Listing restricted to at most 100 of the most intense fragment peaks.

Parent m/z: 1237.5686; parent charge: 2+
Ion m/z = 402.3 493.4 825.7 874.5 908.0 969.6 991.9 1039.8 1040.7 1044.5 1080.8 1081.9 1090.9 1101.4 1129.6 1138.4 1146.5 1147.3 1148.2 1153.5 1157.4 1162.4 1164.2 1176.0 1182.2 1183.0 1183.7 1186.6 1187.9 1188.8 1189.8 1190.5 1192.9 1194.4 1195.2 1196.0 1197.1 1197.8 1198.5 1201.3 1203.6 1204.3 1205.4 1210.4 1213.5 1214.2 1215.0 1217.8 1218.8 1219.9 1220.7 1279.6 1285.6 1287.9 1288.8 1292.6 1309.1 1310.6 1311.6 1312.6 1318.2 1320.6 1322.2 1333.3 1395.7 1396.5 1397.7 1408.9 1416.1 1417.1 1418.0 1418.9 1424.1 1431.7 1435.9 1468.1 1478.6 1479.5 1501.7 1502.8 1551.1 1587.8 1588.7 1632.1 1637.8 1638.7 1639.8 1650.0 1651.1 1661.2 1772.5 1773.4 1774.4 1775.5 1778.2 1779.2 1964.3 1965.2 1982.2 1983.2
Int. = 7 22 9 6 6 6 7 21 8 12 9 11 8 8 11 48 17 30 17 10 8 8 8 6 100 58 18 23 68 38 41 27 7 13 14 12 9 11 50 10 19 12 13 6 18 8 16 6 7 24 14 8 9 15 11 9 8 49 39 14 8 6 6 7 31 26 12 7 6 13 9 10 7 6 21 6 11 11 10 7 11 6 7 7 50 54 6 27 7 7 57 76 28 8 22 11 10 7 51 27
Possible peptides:
* LDATANDIEDETFDVQGFPTLY, probability 65%
Precursor neutral mass: 2473.123 Da
Assigned peaks: {"y4": 493.4, "y7": 825.7, "y9": 1039.8, "b11": 1187.9, "b11 iso1": 1188.8, "y11": 1287.9, "y12": 1417.1, "b13-17": 1418.9, "b13": 1435.9, "b14": 1551.1, "b15-18": 1632.1, "b15": 1650.0, "b15 iso1": 1651.1, "b16": 1778.2, "b16 iso1": 1779.2, "b18": 1982.2, "b18 iso1": 1983.2}

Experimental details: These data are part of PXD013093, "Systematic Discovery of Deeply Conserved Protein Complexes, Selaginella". The sample material stems from Selaginella moellendorffii. The sample: run type: fraction series; material: green tissue; extract: native protein extract, size exclusion chromatography; fraction: SEC fraction 23. The proteins underwent trypsin digestion. Spectra were acquired on Orbitrap Fusion Lumos. Fragments were measured at unit resolution, so match them within 0.5 m/z.